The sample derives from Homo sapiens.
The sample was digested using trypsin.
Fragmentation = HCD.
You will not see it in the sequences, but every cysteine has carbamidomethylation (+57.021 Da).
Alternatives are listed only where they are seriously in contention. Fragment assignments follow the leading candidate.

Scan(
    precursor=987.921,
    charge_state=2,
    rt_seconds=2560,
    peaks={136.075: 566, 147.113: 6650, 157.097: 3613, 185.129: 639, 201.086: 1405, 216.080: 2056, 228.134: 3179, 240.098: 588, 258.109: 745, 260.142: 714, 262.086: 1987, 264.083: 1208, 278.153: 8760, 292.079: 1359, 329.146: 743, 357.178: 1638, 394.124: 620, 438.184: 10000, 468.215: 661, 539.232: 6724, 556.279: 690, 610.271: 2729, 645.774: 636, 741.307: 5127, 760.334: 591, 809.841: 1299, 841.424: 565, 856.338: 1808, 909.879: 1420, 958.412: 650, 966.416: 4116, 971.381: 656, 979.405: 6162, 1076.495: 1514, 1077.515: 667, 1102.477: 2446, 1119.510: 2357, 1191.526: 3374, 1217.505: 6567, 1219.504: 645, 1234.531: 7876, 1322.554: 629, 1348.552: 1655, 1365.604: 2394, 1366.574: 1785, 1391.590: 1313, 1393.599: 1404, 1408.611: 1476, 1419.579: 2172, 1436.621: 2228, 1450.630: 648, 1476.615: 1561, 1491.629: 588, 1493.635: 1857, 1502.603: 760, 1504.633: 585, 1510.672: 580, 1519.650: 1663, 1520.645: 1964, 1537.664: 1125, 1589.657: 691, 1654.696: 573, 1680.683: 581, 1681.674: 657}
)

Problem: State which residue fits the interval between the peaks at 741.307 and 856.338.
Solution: They sit 115.031 apart, and that matches aspartate (D) (residue mass 115.027).

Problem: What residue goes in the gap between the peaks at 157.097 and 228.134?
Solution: Gap of 71.037 observed, consistent with residue mass 71.037 for alanine (A).

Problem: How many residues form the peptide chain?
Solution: 16 residues.

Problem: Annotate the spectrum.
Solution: y1 (147.113), y2 (278.153), y3 (438.184), y4 (539.232), y5 (610.271), y6 (741.307), y7 (856.338), y8 (971.381), y10 2+ (645.774), y11 (1419.579), y13 2+ (809.841), y15 2+ (909.879), b1 (157.097), b2 (228.134), b3 (357.178), b5 (556.279), b7 (841.424), b9 (1119.510), b10 (1234.531), b12 (1436.621), b13 (1537.664), y2-H2O (260.142), b4-NH3 (468.215), b9-NH3 (1102.477), b10-NH3 (1217.505), b11-NH3 (1348.552), b13-H2O (1519.650), b13-NH3 (1520.645), b13-H2O 2+ (760.334), b14-NH3 (1680.683), a12 (1408.611), precursor-NH3 2+ (979.405), AE internal (201.086), EQ-H2O internal (240.098), EQ internal (258.109), TC internal (262.086), CM-CO internal (264.083), CM internal (292.079), AEQ internal (329.146), YDD internal (394.124), Y immonium (136.075), b14-NH3 13C (1681.674)

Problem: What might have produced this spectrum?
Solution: [+43.0058]-LAEQAERYDDMATCMK (99%)

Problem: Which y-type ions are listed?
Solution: y1, y2, y3, y4, y5, y6, y7, y8, y10, y11, y13 and y15.

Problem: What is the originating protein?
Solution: 14-3-3 protein theta (YWHAQ, P27348), residues 12 to 27.

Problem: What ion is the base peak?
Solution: The signal at m/z 438.184 corresponds to y3, namely the last 3 residues (CMK), charge 1+.

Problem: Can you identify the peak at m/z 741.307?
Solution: The signal at m/z 741.307 is annotated y6: the last 6 residues (MATCMK), charge 1+.